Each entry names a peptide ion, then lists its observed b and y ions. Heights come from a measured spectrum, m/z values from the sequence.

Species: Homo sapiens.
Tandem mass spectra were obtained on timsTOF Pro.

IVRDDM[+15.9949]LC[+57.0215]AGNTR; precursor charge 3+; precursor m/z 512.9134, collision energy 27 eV
373.679 ... 67 (b6^2+)
390.210 ... 21 (y3)
447.231 ... 52 (y4)
518.268 ... 100 (y5)
599.315 ... 49 (b5)
662.790 ... 85 (y11^2+)
678.299 ... 77 (y6)
712.324 ... 12 (y12^2+)
746.350 ... 42 (b6)
859.434 ... 21 (b7)
1019.465 ... 54 (b8)

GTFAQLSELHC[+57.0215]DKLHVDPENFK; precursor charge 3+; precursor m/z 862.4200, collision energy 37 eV
306.145 ... 55 (b3)
377.182 ... 43 (b4)
613.830 ... 42 (y10^2+)
618.325 ... 46 (b6)
634.320 ... 100 (y5)
749.346 ... 36 (y6)
751.359 ... 39 (y12^2+)
869.422 ... 52 (b15^2+)
876.430 ... 70 (y14^2+)
976.470 ... 27 (b17^2+)
984.468 ... 25 (y16^2+)
1041.010 ... 45 (y17^2+)

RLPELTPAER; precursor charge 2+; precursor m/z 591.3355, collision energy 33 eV
472.251 ... 41 (y4)
496.288 ... 59 (b4)
573.299 ... 47 (y5)
686.383 ... 88 (y6)
710.420 ... 53 (b6)
815.426 ... 40 (y7)
878.509 ... 55 (b8)
912.479 ... 100 (y8)
1007.552 ... 14 (b9)

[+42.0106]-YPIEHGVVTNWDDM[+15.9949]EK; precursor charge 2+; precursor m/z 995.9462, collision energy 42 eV
423.191 ... 82 (y3)
538.218 ... 86 (y4)
653.245 ... 100 (y5)
838.409 ... 84 (b7)
839.324 ... 88 (y6)
953.367 ... 61 (y7)
1054.415 ... 42 (y8)
1152.568 ... 100 (b10)
1338.648 ... 25 (b11)

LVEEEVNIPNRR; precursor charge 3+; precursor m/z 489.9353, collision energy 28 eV
385.225 ... 25 (y6^2+)
499.281 ... 2 (y8^2+)
542.316 ... 10 (y4)
563.802 ... 53 (y9^2+)
628.323 ... 100 (y10^2+)
655.400 ... 11 (y5)
677.857 ... 25 (y11^2+)
769.443 ... 18 (y6)
997.554 ... 18 (y8)

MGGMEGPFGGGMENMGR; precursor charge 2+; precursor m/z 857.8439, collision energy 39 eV
246.091 ... 100 (b3)
477.224 ... 71 (y4)
506.174 ... 100 (b5)
563.195 ... 67 (b6)
606.266 ... 56 (y5)
660.248 ... 37 (b7)
737.307 ... 53 (y6)
794.328 ... 40 (y7)
807.316 ... 16 (b8)
851.350 ... 33 (y8)
864.338 ... 79 (b9)
908.371 ... 83 (y9)
921.359 ... 37 (b10)
978.381 ... 38 (b11)
1055.440 ... 77 (y10)
1109.421 ... 57 (b12)
1152.492 ... 59 (y11)
1209.514 ... 52 (y12)
1338.557 ... 37 (y13)
1526.619 ... 41 (y15)

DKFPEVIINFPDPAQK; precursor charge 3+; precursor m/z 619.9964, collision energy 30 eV
443.261 ... 82 (y4)
602.324 ... 68 (b10^2+)
617.293 ... 65 (b5)
655.341 ... 50 (y6)
716.361 ... 100 (b6)
802.409 ... 48 (y7)
829.445 ... 57 (b7)
916.452 ... 73 (y8)
942.529 ... 69 (b8)

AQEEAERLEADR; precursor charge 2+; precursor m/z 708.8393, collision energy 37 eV
329.146 ... 79 (b3)
361.183 ... 90 (y3)
529.225 ... 27 (b5)
603.310 ... 45 (y5)
658.268 ... 78 (b6)
1056.496 ... 8 (b9)
1242.560 ... 100 (b11)

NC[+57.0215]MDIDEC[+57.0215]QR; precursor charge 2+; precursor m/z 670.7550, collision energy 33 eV
521.148 ... 23 (b4)
592.251 ... 49 (y4)
707.278 ... 100 (y5)
820.362 ... 32 (y6)
935.389 ... 24 (y7)
1066.429 ... 24 (y8)

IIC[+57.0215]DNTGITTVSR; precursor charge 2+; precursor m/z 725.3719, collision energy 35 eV
462.267 ... 36 (y4)
563.315 ... 100 (y5)
616.276 ... 30 (b5)
676.399 ... 35 (y6)
717.324 ... 40 (b6)
733.420 ... 45 (y7)
834.468 ... 51 (y8)
887.429 ... 21 (b8)
948.511 ... 59 (y9)
988.477 ... 28 (b9)
1063.538 ... 64 (y10)
1223.568 ... 39 (y11)

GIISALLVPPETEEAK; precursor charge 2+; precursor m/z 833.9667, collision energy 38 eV
371.229 ... 40 (b4)
442.266 ... 26 (b5)
555.350 ... 41 (b6)
577.283 ... 31 (y5)
668.434 ... 22 (b7)
706.325 ... 21 (y6)
767.503 ... 7 (b8)
803.378 ... 29 (y7)
900.431 ... 100 (y8)
999.499 ... 50 (y9)
1112.583 ... 14 (y10)
1225.667 ... 10 (y11)
1296.705 ... 6 (y12)
1383.737 ... 15 (y13)

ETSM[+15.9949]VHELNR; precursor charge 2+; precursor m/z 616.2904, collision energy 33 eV
402.246 ... 60 (y3)
465.165 ... 41 (b4)
531.289 ... 67 (y4)
668.347 ... 99 (y5)
767.416 ... 100 (y6)
830.335 ... 34 (b7)
914.451 ... 15 (y7)
1001.483 ... 44 (y8)